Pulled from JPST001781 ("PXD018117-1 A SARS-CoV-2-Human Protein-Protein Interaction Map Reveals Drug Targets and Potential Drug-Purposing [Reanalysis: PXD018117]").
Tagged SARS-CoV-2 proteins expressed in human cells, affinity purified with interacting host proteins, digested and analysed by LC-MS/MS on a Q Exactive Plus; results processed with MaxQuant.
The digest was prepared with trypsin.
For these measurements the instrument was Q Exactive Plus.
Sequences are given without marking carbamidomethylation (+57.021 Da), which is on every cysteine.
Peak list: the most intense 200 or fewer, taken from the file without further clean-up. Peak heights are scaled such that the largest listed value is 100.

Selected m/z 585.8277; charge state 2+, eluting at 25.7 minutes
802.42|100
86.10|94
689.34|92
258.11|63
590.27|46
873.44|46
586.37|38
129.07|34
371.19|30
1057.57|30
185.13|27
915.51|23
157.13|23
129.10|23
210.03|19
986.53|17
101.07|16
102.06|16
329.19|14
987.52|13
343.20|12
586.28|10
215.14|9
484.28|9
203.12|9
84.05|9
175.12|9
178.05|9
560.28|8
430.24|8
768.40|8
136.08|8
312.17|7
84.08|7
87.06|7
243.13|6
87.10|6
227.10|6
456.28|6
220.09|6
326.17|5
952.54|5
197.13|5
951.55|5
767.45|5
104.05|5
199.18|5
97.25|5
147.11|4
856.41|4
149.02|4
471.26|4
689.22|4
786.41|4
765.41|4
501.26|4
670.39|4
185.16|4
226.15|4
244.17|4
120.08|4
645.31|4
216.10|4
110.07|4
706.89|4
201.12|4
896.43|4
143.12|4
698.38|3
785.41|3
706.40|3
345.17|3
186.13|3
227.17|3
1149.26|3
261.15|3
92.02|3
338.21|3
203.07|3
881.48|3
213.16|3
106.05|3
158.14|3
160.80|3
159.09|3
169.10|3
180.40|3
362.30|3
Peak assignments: 106.05 y1 +S, 220.09 y2 +N, 501.26 y5 +PAL, 329.19 y6^2 +R, 786.41 y7 +E, 873.44 y8 +S, 986.53 y9 +I, 1057.57 y10 +A, 185.13 b2 +IA, 670.39 b6, 767.45 b7 +P, 951.55 b9 +AL, 203.07 y2-NH3, 768.40 y7-H2O, 856.41 y8-NH3, 157.13 a2, 84.05 Imm-E-H2O, 86.10 Imm-L/I, 87.06 Imm-N, 102.06 Imm-E, 87.10 Imm-L/I 13C, 158.14 a2 13C, 186.13 b2 13C
Candidate sequences:
1. IAISERPALNS	0.99
Chemical formula: C50H87N15O17; Calculated mass: 1169.6404 Da; Mass error: +0.4 ppm; Share of listed intensity explained: 31%; Bond coverage: 9 of 10